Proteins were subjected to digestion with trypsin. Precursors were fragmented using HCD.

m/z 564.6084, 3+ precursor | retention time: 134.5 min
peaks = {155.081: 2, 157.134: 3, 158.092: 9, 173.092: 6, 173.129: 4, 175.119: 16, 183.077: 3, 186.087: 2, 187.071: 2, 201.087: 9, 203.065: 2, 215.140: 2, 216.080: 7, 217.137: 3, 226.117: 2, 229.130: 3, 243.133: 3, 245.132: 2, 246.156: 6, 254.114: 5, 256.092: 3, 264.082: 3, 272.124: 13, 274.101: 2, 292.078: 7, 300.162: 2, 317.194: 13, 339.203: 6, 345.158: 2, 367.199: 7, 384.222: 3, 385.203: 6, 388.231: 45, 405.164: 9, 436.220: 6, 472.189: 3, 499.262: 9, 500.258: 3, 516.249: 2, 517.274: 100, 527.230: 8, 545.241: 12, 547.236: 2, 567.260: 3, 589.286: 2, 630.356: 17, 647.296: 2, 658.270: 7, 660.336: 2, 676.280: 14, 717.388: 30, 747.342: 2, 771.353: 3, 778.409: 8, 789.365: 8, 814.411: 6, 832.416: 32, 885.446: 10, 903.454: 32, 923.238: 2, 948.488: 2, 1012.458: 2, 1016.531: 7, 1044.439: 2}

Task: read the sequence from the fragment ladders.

The precursor at m/z 564.6084 with charge 3+ has a neutral mass of 1690.803 Da.

Reading the y ions from the C-terminus, with water plus a proton (19.018) as the start:
y1 175.119: +156.101 = R
y2 246.156: +71.037 = A
y3 317.194: +71.038 = A
y4 388.231: +71.037 = A
y5 517.274: +129.043 = E
y6 630.356: +113.082 = L/I
y7 717.388: +87.032 = S
y8 832.416: +115.028 = D
y9 903.454: +71.038 = A
y10 1016.531: +113.077 = L/I
Between the last y ion and the whole peptide (MH+): 675.28 = a gap that this step does not resolve

From a start of one proton (1.007), the b ions read from the N-terminal end:
b2 201.087: +200.080 = a gap consistent with A + E
b3 272.124: +71.037 = A
b5 545.241: +273.117 = a gap consistent with C(+57.02) + L/I, or S + W
b6 676.280: +131.039 = M
b7 789.365: +113.085 = L/I

That gives <200.080>A<273.117>MLADSLEAAAR; these steps do not settle the rest. Read L as L or I.

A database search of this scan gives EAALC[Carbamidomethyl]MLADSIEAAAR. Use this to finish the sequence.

EA accounts for the 200.080 gap (calc. 200.080).
LC[Carbamidomethyl] accounts for the 273.117 gap (calc. 273.115).
The whole peptide comes to 1690.802 Da, against 1690.803 measured.

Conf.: very high, 99%
Fragment ions: 158.092 y1-NH3, 173.092 a2, 175.119 y1, 183.077 b2-H2O, 187.071 int(AD), 201.087 b2, 203.065 int(DS), 215.140 int(IE-CO), 217.137 int(ML-CO), 229.130 y2-NH3, 243.133 int(IE), 245.132 int(ML), 246.156 y2, 254.114 b3-H2O, 264.082 int(C[Carbamidomethyl]M-CO), 272.124 b3, 292.078 int(C[Carbamidomethyl]M), 317.194 y3, 345.158 int(ALC[Carbamidomethyl]), 367.199 b4-H2O, 388.231 y4, 405.164 int(LC[Carbamidomethyl]M), 499.262 y5-H2O, 500.258 y10-NH3^2, 517.274 y5, 527.230 b5-H2O, 545.241 b5, 630.356 y6, 658.270 b6-H2O, 676.280 b6, 717.388 y7, 771.353 b7-H2O, 789.365 b7, 814.411 y8-H2O, 832.416 y8, 885.446 y9-H2O, 903.454 y9, 1016.531 y10